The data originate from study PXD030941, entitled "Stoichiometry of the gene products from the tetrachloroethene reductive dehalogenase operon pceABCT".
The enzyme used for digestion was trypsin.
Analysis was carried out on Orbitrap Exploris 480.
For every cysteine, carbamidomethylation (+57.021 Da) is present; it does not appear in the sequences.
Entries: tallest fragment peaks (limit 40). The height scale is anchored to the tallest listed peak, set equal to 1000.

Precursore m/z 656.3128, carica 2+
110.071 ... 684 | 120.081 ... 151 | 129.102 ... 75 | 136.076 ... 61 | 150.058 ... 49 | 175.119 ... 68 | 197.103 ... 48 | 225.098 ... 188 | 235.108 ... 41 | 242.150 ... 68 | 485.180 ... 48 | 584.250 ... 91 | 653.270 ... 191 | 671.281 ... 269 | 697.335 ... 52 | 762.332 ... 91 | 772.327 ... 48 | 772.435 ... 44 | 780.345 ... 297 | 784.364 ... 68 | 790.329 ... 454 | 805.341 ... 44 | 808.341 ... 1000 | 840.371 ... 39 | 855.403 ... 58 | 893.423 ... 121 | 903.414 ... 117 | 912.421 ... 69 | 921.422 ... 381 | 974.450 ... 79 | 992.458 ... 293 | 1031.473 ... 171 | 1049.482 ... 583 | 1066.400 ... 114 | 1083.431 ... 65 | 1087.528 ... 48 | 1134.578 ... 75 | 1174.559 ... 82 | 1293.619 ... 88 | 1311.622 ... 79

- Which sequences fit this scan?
  HSMEVSHLAGLM, probability 99%

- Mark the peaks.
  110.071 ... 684 [immonium H] | 120.081 ... 151 [unknown] | 129.102 ... 75 [unknown] | 136.076 ... 61 [unknown] | 150.058 ... 49 [y1] | 175.119 ... 68 [unknown] | 197.103 ... 48 [a2] | 225.098 ... 188 [b2] | 235.108 ... 41 [unknown] | 242.150 ... 68 [internal-LAG] | 485.180 ... 48 [b4] | 584.250 ... 91 [b5] | 653.270 ... 191 [b6-H2O] | 671.281 ... 269 [b6] | 697.335 ... 52 [unknown] | 762.332 ... 91 [unknown] | 772.327 ... 48 [unknown] | 772.435 ... 44 [unknown] | 780.345 ... 297 [a7] | 784.364 ... 68 [unknown] | 790.329 ... 454 [b7-H2O] | 805.341 ... 44 [unknown] | 808.341 ... 1000 [b7] | 840.371 ... 39 [unknown] | 855.403 ... 58 [unknown] | 893.423 ... 121 [unknown] | 903.414 ... 117 [b8-H2O] | 912.421 ... 69 [unknown] | 921.422 ... 381 [b8] | 974.450 ... 79 [b9-H2O] | 992.458 ... 293 [b9] | 1031.473 ... 171 [b10-H2O] | 1049.482 ... 583 [b10] | 1066.400 ... 114 [unknown] | 1083.431 ... 65 [unknown] | 1087.528 ... 48 [y10] | 1134.578 ... 75 [unknown] | 1174.559 ... 82 [y11] | 1293.619 ... 88 [unknown] | 1311.622 ... 79 [precursor]

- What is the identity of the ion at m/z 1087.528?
  Assignment for m/z 1087.528: y10, i.e. the last 10 residues (MEVSHLAGLM), charge 1+.

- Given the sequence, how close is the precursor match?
  Theoretical m/z 656.3128; mass error -0.1 ppm.

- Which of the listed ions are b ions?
  b2, b4, b5, b6, b7, b8, b9 and b10.